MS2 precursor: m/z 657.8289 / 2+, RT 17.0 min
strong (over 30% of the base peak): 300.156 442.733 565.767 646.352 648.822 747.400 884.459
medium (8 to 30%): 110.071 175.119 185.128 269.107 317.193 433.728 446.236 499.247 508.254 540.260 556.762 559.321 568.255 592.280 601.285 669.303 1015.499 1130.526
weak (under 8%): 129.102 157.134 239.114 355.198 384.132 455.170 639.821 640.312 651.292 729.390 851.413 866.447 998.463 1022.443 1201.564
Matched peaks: 175.119 -> y1; 317.193 -> y3; 446.236 -> y4; 559.321 -> y5; 646.352 -> y6; 747.400 -> y7; 884.459 -> y8; 442.733 -> y8 2+; 1015.499 -> y9; 508.254 -> y9 2+; 1130.526 -> y10; 565.767 -> y10 2+; 1201.564 -> y11; 601.285 -> y11 2+; 185.128 -> b2; 300.156 -> b3; 568.255 -> b5; 669.303 -> b6; 998.463 -> b9; 729.390 -> y7-H2O; 866.447 -> y8-H2O; 433.728 -> y8-H2O 2+; 499.247 -> y9-H2O 2+; 556.762 -> y10-H2O 2+; 592.280 -> y11-H2O 2+; 651.292 -> b6-H2O; 851.413 -> b8-H2O; 157.134 -> a2; 540.260 -> a5; 648.822 -> prec-H2O 2+; 239.114 -> internal-HT; 269.107 -> internal-MH; 384.132 -> internal-DMH; 455.170 -> internal-ADMH; 110.071 -> H immonium
Likeliest peptide: LADMHTSIEAAR, probability 99%
PTMs: none
Elemental formula: C54H91N17O19S
Mass error: +2.6 ppm
Share of listed intensity explained: 97%
Species: Cellulophaga lytica

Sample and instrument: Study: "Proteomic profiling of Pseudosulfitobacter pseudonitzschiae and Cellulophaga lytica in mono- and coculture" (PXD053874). Species in the dataset: Cellulophaga lytica and Pseudosulfitobacter pseudonitzschiae. Experimental condition: material: cells from agar colonies; medium: RMAR agar (1.2% agar). Digest: trypsin. Precursors were fragmented using HCD; instrument: Orbitrap Exploris 480.